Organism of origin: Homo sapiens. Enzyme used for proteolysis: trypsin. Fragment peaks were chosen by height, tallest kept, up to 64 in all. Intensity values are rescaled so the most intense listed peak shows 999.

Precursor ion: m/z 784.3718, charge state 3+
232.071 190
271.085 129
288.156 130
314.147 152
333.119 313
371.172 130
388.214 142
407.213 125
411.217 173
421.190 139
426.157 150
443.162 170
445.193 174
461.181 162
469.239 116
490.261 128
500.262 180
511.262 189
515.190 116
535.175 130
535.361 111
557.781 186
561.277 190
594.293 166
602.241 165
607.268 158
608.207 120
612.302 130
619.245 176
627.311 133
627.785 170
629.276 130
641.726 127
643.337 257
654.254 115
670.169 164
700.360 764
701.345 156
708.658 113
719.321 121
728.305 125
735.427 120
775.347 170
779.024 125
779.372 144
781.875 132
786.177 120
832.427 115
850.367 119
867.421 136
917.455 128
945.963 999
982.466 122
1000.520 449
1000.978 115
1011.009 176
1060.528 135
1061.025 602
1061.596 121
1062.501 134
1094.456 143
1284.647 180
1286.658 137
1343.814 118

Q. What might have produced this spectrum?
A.
1. C(cam)ATQGTGLYDGLDWLSHELSK (very high)

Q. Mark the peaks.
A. 945.96 = y17^2; 700.36 = y6; 333.12 = b3; 232.07 = b2; 557.78 = y9^2; 1284.65 = y11; 500.26 = y8^2; 619.25 = b6; 461.18 = b4; 1060.53 = y19^2; 781.88 = y13^2; 917.46 = y16^2; 1000.98 = y18-H2O^2

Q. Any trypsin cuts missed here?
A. Zero.

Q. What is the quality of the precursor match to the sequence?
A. Theoretical m/z = 784.3706, thus error = +1.5 ppm.